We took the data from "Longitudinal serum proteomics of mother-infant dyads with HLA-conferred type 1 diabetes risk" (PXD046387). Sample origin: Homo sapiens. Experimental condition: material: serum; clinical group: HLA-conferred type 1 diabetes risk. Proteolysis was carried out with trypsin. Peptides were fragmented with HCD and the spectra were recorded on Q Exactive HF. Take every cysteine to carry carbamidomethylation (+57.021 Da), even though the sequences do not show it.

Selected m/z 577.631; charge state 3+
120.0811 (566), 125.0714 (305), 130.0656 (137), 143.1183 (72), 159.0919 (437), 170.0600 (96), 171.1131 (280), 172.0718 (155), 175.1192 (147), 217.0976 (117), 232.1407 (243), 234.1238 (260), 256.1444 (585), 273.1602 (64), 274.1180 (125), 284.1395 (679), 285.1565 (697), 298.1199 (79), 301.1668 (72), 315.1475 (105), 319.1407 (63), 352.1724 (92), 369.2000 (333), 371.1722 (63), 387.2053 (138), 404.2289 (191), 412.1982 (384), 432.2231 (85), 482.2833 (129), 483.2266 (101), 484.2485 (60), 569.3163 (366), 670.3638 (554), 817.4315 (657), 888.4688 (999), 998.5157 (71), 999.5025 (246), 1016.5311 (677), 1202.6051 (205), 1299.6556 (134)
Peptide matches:
- LGNFPWQAFTSIHGR (secure, 99%)
Chemical formula: C81H115N23O20; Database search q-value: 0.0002; Source protein: Complement C1r subcomponent-like protein (C1RL, Q9NZP8); Position in protein: 253-267; Protein's organism: Homo sapiens; Order taken from the database: L1-G2
Assigned peaks: imm(F) at 120.0811; a2 at 143.1183; imm(W) at 159.0919; b2 at 171.1131; int GN at 172.0718; y1 at 175.1192; y2 at 232.1407; int PW-28 at 256.1444; int PW at 284.1395; b3 at 285.1565; int WQ at 315.1475; int GNF at 319.1407; y3-17 at 352.1724; y3 at 369.2000; a4 at 404.2289; int PWQ at 412.1982; b4 at 432.2231; y4 at 482.2833; y5 at 569.3163; y6 at 670.3638; y7 at 817.4315; y8 at 888.4688; y9-18 at 998.5157; y9-17 at 999.5025; y9 at 1016.5311; y10 at 1202.6051; y11 at 1299.6556